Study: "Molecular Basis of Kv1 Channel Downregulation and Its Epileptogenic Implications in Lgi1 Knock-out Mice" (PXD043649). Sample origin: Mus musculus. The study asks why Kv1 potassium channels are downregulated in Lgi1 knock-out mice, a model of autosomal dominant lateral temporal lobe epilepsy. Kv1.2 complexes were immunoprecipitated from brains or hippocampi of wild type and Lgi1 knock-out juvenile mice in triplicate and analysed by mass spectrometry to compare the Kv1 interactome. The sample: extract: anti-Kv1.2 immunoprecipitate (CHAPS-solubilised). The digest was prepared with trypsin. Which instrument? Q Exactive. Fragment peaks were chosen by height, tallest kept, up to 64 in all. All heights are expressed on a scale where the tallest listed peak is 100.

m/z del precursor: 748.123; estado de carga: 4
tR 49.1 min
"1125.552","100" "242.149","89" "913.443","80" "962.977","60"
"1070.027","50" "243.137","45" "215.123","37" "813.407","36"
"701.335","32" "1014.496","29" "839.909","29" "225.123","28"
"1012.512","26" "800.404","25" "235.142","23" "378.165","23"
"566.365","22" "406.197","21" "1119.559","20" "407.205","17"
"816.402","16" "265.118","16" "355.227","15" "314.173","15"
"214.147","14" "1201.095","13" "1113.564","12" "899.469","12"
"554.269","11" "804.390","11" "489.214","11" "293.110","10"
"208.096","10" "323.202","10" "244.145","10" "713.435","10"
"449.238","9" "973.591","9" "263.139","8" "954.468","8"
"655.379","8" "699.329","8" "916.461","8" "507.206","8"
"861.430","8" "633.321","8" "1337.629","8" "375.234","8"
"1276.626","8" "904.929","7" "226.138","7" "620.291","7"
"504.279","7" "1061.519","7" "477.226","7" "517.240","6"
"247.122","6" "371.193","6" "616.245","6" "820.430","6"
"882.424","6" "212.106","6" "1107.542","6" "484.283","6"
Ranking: {"LQLEYVDVVFANRPD[Carbamidomethyl]PNTPMEETVR": "less likely, 20%", "LQLEYVDVVFANRPDPNTPM[Carbamidomethyl]EETVR": "less likely, 10%"}
The doubt is over which residue is modified.
Measured neutral mass: 2988.463 Da
Fragment annotation under the best match: [(242.15, "b2"), (1014.50, "b17²⁺"), (225.12, "b2-NH3"), (355.23, "b3"), (1113.56, "b19²⁺"), (861.43, "b7"), (633.32, "y5"), (375.23, "y3"), (504.28, "y4"), (484.28, "b4")]